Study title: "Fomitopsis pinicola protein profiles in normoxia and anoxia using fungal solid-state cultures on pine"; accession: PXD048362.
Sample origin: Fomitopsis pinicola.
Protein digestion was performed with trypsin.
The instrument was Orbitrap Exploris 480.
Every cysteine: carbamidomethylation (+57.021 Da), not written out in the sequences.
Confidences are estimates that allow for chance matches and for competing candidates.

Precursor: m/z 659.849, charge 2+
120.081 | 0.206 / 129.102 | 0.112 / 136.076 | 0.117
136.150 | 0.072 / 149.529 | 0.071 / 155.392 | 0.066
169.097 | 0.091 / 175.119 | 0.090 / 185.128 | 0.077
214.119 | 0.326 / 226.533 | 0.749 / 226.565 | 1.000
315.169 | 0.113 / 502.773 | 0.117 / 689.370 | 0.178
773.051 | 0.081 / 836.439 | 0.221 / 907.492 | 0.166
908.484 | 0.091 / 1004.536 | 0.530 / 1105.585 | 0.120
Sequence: VNTPAFLNWTR 99%
Modified residues: none
Chemical formula: C61H91N17O16
Calculated mass: 1317.6830 Da
Bond coverage: 6 of 10
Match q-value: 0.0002
Observed mass: 1317.683 Da
Residues whose order the peaks leave open: V1-N2, L7-T10
Fragment matches:
- 175.119: y_1
- 689.370: y_5
- 836.439: y_6
- 907.492: y_7
- 1004.536: y_8
- 502.773: y_8 2+
- 1105.585: y_9
- 214.119: b_2
- 315.169: b_3
- 169.097: int PA
- 120.081: imm. F